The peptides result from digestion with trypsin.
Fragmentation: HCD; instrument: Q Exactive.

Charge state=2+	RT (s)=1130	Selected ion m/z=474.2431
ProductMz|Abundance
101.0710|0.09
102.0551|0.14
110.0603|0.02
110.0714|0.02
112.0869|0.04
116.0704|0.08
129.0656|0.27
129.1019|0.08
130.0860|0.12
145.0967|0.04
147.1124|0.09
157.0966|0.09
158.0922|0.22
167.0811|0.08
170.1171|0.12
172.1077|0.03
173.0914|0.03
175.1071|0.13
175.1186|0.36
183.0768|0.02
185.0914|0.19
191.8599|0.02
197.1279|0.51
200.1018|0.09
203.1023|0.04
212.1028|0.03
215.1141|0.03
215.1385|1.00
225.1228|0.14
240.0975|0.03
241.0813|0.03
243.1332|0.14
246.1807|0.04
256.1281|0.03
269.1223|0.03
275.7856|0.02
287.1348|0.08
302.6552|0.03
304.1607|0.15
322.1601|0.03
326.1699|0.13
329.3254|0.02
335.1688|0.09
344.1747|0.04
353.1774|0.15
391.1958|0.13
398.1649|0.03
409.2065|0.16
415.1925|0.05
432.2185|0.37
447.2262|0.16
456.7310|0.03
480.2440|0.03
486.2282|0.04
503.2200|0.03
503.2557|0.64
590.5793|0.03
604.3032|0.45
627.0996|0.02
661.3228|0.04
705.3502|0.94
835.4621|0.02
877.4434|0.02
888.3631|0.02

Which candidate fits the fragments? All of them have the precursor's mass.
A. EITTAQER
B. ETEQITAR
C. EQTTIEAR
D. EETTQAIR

A fits best.

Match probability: 0.99
Matched peaks:
175.1186: y1 +R
304.1607: y2 +E
432.2185: y3 +Q
503.2557: y4 +A
604.3032: y5 +T
302.6552: y5^2
705.3502: y6 +T
353.1774: y6^2
243.1332: b2 +EI
158.0922: y1-17
287.1348: y2-17
415.1925: y3-17
486.2282: y4-17
344.1747: y6-18^2
225.1228: b2-18
326.1699: b3-18
102.0551: a1
215.1385: a2
145.0967: int. TA-28
172.1077: int. AQ-28
173.0914: int. TA
175.1071: int. TT-28
185.0914: int. TT-18
200.1018: int. AQ
203.1023: int. TT
101.0710: immonium Q
112.0869: immonium R-17